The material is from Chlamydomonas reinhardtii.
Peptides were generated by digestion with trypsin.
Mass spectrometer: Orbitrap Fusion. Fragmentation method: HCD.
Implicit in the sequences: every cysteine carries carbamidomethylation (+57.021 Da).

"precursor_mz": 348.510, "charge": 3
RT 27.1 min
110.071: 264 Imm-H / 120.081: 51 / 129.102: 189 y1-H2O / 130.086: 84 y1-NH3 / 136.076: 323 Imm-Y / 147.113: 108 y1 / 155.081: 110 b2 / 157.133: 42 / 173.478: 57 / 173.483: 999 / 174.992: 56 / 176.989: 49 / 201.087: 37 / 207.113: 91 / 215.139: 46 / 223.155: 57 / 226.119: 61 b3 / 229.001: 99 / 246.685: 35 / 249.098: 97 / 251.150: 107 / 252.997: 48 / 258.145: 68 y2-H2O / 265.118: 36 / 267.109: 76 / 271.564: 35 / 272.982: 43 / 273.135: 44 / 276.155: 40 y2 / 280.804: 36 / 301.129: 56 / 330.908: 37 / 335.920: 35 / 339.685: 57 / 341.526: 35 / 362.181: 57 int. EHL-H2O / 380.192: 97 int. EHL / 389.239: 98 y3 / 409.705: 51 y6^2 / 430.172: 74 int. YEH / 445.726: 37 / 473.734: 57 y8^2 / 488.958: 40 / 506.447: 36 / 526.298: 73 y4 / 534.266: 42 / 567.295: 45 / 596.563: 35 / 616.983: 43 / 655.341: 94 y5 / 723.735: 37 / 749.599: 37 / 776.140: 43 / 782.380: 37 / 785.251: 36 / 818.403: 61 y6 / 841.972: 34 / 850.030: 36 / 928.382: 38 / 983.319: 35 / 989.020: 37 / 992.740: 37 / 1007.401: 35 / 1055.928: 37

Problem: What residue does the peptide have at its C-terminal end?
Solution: K, lysine.

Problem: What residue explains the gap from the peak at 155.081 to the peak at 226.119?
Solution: They sit 71.038 apart, and that matches alanine (A) (residue mass 71.037).

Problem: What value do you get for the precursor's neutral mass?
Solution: The calculation (m/z − 1.00728) × 3 returns 1042.508 Da.

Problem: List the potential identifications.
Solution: PGAYEHLEK
Chance of being right: 99%
Other contenders: nothing close

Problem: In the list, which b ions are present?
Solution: b2 and b3.

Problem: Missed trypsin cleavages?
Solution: Missed sites: 0.

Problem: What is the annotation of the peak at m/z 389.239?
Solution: The signal at m/z 389.239 corresponds to y3, namely the last 3 residues (LEK), charge 1+.